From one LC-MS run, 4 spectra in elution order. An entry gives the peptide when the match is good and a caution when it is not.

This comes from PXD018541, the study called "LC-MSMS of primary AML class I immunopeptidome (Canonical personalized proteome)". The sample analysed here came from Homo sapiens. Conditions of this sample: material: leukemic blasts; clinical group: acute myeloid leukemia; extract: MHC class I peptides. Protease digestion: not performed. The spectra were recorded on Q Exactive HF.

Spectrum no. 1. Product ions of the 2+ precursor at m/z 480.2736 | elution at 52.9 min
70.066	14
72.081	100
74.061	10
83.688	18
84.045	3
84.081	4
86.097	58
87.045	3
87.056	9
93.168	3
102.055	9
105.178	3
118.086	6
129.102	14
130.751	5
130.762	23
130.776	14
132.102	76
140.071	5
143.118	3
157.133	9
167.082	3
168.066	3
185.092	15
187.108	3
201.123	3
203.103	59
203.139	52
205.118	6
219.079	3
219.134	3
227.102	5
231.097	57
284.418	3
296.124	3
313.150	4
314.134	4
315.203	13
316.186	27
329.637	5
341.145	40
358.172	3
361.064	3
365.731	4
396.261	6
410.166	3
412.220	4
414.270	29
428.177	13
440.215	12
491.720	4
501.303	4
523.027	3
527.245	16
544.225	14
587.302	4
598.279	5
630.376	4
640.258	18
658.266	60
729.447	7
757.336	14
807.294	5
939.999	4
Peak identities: y(1) +L 132.102 | y(2) +S 219.134 | y(3) +P 316.186 | y(6) +SKV 630.376 | y(7) +V 729.447 | b(2) +TE 231.097 | y(2)-H2O 201.123 | a(1) 74.061 | a(2) 203.103 | int(PS-H2O) 167.082 | int(PS) 185.092 | int(VS) 187.108 | int(VSK) 315.203 | int(VSKV) 414.270 | immonium P 70.066 | immonium V 72.081 | immonium E-H2O 84.045 | immonium K-NH3 84.081 | immonium L/I 86.097 | immonium E 102.055
Best match: TEVSKVPSL
Match probability: 55%

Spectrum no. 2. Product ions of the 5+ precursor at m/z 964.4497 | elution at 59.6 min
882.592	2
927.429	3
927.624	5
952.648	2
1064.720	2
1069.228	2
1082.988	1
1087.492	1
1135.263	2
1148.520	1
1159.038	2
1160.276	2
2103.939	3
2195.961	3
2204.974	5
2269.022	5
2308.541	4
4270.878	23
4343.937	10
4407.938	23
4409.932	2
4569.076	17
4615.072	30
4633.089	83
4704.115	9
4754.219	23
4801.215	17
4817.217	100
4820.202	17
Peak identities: -
Best match: unidentified

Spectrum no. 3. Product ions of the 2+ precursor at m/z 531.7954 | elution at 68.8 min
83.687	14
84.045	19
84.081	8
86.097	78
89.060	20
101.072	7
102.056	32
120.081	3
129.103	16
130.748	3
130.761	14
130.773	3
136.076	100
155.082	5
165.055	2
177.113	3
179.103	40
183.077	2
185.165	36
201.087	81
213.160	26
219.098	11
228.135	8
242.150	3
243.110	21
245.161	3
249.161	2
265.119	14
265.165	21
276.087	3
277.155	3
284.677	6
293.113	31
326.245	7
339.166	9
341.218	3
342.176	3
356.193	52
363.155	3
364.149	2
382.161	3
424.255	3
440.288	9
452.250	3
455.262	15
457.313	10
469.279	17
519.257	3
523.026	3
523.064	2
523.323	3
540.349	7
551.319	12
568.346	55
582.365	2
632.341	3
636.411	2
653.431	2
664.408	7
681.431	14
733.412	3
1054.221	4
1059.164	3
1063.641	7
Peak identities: -
Best match: no reliable match

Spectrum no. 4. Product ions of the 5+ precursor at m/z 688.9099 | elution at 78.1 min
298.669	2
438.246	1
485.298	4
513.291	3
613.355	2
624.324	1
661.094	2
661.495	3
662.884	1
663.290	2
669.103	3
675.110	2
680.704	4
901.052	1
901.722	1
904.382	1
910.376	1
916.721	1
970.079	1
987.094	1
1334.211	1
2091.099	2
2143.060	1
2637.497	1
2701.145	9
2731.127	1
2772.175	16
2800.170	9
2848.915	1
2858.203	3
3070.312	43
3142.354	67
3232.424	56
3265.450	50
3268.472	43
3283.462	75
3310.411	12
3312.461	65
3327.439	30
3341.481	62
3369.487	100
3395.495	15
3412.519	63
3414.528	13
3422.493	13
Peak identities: -
Best match: unassigned